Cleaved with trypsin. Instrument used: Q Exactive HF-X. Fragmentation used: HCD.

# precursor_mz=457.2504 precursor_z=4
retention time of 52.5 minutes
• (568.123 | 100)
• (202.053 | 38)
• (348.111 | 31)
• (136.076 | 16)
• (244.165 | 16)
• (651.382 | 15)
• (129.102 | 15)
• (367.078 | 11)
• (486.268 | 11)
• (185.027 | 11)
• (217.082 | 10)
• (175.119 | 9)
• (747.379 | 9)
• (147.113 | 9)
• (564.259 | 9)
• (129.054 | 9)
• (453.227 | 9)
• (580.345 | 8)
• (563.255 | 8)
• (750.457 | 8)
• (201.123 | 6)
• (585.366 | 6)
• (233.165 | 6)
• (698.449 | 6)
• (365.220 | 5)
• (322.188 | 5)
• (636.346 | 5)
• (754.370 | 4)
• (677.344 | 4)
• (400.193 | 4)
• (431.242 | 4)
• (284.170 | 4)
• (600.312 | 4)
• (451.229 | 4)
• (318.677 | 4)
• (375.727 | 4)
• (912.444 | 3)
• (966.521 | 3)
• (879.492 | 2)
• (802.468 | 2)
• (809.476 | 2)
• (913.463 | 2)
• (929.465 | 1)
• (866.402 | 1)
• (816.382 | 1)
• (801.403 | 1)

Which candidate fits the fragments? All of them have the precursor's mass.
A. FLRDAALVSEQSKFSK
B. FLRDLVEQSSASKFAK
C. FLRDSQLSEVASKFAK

(C)

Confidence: firm, 99%
Interpreted peaks:
129.102: y1-H2O
147.113: y1
201.123: y2-NH3
233.165: a2
365.220: y3
375.727: y7 2+
431.242: y8-H2O 2+
580.345: y5
651.382: y6
747.379: b6
750.457: y7
879.492: y8
966.521: y9